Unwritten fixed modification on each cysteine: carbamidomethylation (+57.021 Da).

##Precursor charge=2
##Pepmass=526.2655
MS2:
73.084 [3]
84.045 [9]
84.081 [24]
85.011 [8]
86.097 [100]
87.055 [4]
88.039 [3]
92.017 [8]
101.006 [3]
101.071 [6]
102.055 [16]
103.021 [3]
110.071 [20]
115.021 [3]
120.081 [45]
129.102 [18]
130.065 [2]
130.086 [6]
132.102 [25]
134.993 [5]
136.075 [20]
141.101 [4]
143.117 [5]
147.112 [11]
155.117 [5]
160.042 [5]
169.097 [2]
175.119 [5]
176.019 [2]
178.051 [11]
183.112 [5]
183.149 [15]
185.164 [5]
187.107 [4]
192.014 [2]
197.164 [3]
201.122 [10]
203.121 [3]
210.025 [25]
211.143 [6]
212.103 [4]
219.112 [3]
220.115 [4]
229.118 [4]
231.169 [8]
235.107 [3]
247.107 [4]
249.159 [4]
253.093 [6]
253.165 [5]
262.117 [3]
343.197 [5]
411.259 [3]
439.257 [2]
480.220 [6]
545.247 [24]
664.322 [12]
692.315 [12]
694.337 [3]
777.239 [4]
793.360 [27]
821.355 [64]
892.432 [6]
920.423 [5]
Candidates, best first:
1) LRCDFEVL, fairly high, 95%
Mods: only the fixed ones
Chemical formula: C46H74N12O14S
Calculated monoisotopic mass: 1050.5168 Da
Mass error: -0.4 ppm
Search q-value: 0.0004
Protein match: Cystatin-M (CST6, Q15828)
Species: Homo sapiens
Precursor neutral mass: 1050.516 Da
Stretches of unproven order: L1-D4
What each peak is: 132.102 = y1; 231.169 = y2; 545.247 = b4; 692.315 = b5; 821.355 = b6; 920.423 = b7; 253.165 = b2-NH3; 664.322 = a5; 793.360 = a6; 892.432 = a7; 201.122 = int. EV-CO; 229.118 = int. EV; 84.045 = imm E-H2O; 86.097 = imm L/I; 88.039 = imm D; 102.055 = imm E; 120.081 = imm F

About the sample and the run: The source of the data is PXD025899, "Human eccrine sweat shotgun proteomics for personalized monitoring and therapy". Sample source (organism): Homo sapiens. Experimental condition: material: eccrine sweat; clinical group: healthy. Proteins were cut into peptides with trypsin. MS used: Q Exactive Plus. These are deconvoluted peaks, so an ion of higher charge, the precursor included, can appear at its 1+ m/z.